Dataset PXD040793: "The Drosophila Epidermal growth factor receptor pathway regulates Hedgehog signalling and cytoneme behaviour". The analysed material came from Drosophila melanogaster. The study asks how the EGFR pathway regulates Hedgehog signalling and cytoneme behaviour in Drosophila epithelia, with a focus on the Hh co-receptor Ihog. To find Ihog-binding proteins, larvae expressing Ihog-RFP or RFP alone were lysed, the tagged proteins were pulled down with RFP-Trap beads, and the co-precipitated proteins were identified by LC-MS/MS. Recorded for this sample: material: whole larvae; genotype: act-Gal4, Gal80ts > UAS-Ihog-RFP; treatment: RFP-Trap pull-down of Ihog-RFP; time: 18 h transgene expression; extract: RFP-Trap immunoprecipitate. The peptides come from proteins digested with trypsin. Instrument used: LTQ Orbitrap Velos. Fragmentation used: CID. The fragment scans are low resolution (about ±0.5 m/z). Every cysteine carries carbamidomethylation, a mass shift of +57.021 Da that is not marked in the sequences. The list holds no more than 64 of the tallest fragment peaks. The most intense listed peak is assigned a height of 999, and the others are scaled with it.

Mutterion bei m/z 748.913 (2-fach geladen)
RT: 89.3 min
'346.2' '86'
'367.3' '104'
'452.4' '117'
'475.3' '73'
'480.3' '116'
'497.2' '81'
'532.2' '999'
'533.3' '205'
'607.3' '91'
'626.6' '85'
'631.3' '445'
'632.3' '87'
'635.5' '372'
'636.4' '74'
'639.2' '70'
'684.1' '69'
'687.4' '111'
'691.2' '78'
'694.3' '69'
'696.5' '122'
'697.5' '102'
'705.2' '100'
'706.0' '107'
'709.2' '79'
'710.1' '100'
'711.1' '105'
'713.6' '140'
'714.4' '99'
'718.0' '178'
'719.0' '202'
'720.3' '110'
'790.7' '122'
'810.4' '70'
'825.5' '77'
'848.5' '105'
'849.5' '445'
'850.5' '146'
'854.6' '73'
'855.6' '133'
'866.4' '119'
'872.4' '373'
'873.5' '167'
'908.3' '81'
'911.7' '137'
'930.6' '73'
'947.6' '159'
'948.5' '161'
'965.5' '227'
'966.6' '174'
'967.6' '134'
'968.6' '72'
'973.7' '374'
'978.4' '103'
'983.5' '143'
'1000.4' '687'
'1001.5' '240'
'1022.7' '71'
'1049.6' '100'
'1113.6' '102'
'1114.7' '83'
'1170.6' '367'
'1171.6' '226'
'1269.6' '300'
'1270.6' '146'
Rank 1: QVVGIQQLVGENGR (almost certain)
Mods: none; Formula: C63H109N21O21; From protein: Fat-body protein 1 (Fbp1, Q04691); Position in protein: 932-945; Order not fixed by the main ion series: Q1-V2, Q7-L8, N12-R14
Interpreted peaks: {"y_5": 532.2, "y_9": 1000.4, "b_8-NH3": 849.5, "y_6": 631.3, "y_8": 872.4, "y_12^2": 635.5, "y_11": 1170.6, "y_12": 1269.6, "y_9 M+1": 1001.5, "b_9": 965.5, "y_11 M+1": 1171.6, "y_5 M+1": 533.3, "b_9 M+1": 966.6, "y_8 M+1": 873.5, "b_9-NH3": 948.5, "b_9-H2O": 947.6, "b_8-NH3 M+1": 850.5, "y_12 M+1": 1270.6, "y_9-NH3": 983.5, "b_8": 866.4, "b_5-NH3": 480.3, "b_8-H2O": 848.5, "y_10": 1113.6, "b_6-H2O": 607.3, "y_6 M+1": 632.3, "y_3": 346.2, "y_10 M+1": 1114.7, "b_5": 497.2, "y_4": 475.3, "b_10": 1022.7}